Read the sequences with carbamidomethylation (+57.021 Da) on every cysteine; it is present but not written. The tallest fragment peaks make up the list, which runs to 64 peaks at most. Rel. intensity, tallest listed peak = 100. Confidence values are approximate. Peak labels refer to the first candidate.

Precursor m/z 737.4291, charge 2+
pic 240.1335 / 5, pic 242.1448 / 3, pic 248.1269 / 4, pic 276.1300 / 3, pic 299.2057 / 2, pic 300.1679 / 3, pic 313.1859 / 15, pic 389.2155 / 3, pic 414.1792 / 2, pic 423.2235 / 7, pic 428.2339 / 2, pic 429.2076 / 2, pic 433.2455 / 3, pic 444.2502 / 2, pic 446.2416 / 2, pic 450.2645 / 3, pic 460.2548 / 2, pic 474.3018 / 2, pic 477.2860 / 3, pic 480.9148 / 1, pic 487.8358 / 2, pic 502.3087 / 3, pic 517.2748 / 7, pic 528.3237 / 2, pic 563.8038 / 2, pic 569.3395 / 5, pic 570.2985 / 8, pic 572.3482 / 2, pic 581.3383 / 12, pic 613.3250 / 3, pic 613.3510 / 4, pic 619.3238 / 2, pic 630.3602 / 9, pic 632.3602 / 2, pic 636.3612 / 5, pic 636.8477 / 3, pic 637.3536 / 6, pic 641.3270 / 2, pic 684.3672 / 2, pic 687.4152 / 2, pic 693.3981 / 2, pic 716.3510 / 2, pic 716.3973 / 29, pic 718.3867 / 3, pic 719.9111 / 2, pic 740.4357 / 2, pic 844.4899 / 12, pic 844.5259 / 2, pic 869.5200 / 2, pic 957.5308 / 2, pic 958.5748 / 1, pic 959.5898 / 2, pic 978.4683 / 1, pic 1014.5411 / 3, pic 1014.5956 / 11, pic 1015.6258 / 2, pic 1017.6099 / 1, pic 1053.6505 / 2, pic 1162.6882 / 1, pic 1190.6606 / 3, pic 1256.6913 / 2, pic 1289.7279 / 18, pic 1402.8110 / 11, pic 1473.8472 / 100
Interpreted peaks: 423.2235 = y3; 716.3973 = y6; 844.4899 = y7; 1014.5956 = y9; 581.3383 = y10++; 1289.7279 = y11; 1402.8110 = y12; 313.1859 = b3; 460.2548 = b4; 517.2748 = b5; 630.3602 = b6; 636.3612 = y11-H2O++; 636.8477 = y11-NH3++; 693.3981 = y12-NH3++; 613.3250 = b6-NH3; 740.4357 = b7-H2O; 1473.8472 = parent; 299.2057 = int GIK; 389.2155 = int LQF; 446.2416 = int LQFG
Shortlist: {"ALQFGIKPPVFEK": 0.99}
Modifications: none
Chemical formula: C72H112N16O17
Mass error: +3.1 ppm
Intensity explained: 70%
Species: Caulobacter vibrioides
Measured neutral mass: 1472.844 Da

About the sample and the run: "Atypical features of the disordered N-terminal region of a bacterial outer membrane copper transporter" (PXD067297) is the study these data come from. The sample was prepared from Caulobacter vibrioides NA1000. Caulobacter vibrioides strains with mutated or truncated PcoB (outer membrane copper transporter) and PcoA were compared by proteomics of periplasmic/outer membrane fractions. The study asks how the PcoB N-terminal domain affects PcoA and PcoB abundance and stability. The sample: strain: NA1000; medium: PYE. Peptides were produced with trypsin as the protease. Which instrument? timsTOF Pro.